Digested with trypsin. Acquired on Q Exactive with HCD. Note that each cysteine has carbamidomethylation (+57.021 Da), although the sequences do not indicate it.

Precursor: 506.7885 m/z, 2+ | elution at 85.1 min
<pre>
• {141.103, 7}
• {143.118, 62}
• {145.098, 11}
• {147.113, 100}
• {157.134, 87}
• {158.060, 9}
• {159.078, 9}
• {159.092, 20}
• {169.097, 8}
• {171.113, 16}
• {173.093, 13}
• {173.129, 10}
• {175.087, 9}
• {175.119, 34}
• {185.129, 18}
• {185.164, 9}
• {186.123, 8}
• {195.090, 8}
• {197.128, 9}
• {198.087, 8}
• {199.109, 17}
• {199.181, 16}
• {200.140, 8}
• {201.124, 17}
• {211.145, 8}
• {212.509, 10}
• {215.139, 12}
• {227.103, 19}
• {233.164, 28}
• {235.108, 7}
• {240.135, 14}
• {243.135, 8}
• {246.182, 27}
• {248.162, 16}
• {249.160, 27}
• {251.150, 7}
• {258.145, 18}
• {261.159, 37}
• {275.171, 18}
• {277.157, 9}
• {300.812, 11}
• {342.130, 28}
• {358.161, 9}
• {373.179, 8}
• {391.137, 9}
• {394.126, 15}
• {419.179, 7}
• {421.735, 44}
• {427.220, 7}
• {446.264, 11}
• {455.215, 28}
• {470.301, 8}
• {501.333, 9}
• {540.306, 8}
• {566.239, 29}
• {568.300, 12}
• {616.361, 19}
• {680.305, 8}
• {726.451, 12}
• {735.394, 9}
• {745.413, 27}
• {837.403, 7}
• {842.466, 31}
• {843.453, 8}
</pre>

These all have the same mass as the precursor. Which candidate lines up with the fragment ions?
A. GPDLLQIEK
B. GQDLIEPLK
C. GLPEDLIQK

C, which is GLPEDLIQK. Matches among the b and y ions: 1 for A, 1 for B and 8 for C.

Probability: 0.99
Identified fragments:
| m/z | ion |
|---|---|
| 143.118 | a2 |
| 147.113 | y1 |
| 171.113 | b2 |
| 258.145 | y2-NH3 |
| 275.171 | y2 |
| 342.130 | int(PED) |
| 358.161 | int(EDL) |
| 421.735 | y7++ |
| 455.215 | int(LPED) |
| 501.333 | y4 |
| 568.300 | int(PEDLI) |
| 616.361 | y5 |
| 745.413 | y6 |
| 842.466 | y7 |